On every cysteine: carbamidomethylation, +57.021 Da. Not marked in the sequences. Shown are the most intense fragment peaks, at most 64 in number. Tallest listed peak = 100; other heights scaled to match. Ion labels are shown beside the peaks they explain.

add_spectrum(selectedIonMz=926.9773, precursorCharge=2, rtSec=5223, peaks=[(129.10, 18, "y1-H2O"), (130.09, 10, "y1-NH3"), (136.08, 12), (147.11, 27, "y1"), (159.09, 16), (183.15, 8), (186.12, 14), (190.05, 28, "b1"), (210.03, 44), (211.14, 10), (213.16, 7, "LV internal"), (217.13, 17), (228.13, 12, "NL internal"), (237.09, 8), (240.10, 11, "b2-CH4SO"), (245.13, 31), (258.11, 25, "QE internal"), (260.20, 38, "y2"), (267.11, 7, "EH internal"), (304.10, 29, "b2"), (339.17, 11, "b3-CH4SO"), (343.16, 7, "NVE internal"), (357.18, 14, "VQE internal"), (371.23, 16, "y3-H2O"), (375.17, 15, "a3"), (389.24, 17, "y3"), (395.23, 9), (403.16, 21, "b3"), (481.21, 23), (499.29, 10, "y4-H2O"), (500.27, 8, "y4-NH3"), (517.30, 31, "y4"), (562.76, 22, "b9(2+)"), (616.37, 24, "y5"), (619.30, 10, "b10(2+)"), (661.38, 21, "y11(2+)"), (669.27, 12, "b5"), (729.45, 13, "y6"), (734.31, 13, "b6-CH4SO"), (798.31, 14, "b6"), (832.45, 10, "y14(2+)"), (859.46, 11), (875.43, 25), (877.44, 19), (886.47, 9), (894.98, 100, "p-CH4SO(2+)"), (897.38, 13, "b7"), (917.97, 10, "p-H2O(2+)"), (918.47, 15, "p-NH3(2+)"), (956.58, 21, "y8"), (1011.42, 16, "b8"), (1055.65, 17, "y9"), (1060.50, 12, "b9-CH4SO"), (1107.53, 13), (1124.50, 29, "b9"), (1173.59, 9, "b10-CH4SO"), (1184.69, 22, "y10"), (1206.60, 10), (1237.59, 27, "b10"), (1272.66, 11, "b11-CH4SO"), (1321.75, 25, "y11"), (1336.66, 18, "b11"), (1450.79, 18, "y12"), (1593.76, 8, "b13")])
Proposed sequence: (ac)-M(ox)NVEHEVNLLVQEIK (secure)
Formula: C80H133N21O27S
Theoretical neutral mass: 1851.9400 Da
Precursor error: -0.0 ppm
Explained intensity: 76%
Bond coverage: 14 of 14
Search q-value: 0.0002
Protein match: Costars domain-containing protein (PLOB_00021697, A0ABN8RJN6)
Position in protein: 1-15
Stretches of unproven order: none

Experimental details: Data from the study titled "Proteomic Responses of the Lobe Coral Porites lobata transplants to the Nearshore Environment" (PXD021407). Sample organism: Porites lobata. For digestion, trypsin was used. Instrument = Q Exactive; fragmentation = HCD.